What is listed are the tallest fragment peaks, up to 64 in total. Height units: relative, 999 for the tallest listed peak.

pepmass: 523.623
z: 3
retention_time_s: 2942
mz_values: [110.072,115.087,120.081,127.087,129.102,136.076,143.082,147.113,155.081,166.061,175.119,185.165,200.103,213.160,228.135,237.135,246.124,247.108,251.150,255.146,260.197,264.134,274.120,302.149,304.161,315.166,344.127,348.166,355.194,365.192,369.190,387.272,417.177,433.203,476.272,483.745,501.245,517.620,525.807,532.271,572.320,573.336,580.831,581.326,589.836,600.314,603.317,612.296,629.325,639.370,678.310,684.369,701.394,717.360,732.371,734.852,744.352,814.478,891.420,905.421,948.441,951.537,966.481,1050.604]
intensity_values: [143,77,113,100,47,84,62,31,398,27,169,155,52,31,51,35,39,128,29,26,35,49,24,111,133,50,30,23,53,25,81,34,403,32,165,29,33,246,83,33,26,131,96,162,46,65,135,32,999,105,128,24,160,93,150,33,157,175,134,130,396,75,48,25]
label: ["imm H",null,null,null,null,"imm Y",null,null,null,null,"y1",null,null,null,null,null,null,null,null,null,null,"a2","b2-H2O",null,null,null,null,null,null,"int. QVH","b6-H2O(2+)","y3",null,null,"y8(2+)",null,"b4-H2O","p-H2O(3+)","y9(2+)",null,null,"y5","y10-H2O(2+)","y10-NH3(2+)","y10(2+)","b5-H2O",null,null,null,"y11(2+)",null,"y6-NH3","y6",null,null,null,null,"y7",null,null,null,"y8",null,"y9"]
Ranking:
1) QYVQVHLQGEVLR | near certain, 99%
Formula: C70H113N21O20 | Calculated monoisotopic mass: 1567.8471 Da | Protein's organism: Paracoccus denitrificans | Measured neutral mass: 1567.847 Da

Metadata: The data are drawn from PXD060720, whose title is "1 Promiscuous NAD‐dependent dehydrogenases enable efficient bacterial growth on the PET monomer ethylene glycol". The sample comes from Paracoccus denitrificans SD1. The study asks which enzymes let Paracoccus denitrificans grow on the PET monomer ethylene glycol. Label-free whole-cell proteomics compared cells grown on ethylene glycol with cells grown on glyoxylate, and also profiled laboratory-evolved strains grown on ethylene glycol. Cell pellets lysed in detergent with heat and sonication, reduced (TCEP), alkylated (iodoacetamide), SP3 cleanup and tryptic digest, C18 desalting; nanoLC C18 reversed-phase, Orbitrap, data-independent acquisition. Conditions of this sample: material: cells. Protease for the digest: trypsin. The mass spectrometer used was Orbitrap Exploris 480, with HCD as the fragmentation method.